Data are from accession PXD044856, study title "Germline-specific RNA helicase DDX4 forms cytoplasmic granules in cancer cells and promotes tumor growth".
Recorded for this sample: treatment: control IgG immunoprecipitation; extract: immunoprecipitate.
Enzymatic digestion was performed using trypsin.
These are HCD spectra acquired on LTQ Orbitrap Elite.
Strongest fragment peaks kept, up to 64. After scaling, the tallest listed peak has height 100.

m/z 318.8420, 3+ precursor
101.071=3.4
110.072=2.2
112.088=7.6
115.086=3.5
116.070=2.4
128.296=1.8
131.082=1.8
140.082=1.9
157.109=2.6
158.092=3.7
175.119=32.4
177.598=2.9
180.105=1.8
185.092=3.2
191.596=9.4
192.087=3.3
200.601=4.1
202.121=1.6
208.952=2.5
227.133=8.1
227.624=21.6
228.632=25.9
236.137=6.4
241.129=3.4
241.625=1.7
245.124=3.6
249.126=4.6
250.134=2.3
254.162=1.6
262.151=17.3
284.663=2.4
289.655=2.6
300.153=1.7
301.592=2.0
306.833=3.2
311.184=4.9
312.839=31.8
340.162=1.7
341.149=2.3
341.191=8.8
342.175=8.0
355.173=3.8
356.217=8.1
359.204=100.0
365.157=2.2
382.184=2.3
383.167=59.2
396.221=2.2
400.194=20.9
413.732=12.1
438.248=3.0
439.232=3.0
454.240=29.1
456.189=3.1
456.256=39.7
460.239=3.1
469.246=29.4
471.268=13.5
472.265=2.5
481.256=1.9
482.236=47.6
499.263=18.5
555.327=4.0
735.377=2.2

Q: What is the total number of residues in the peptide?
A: A total of 9 residues.

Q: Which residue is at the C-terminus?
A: R = arginine.

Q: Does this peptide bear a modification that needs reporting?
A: No, there is none to report.

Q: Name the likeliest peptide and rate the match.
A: ASRSPPSPR [highly likely, 95%]

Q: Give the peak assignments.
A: {"y3": 359.204, "b5-NH3": 482.236, "y4": 456.256, "y1": 175.119, "parent-H2O+++": 312.839, "y4++": 228.632, "b5": 499.263, "a5": 471.268, "y3-H2O": 341.191, "b7++": 342.175, "imm(R-NH3)": 112.088, "b3++": 158.092, "b5-H2O++": 241.129, "int(SP)": 185.092, "y4-H2O": 438.248, "y4-NH3": 439.232, "b6-H2O++": 289.655, "y1-H2O": 157.109, "b5++": 250.134, "b5-H2O": 481.256, "y3++": 180.105, "a2": 131.082, "y2-H2O": 254.162}

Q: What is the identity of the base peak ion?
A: The peak at m/z 359.204 comes from y3, that is, the last 3 residues (SPR), charge 1+.

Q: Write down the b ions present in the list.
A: b3, b5 and b7.

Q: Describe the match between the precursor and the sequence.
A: Calculation gives m/z 318.8420, hence an error of -0.1 ppm.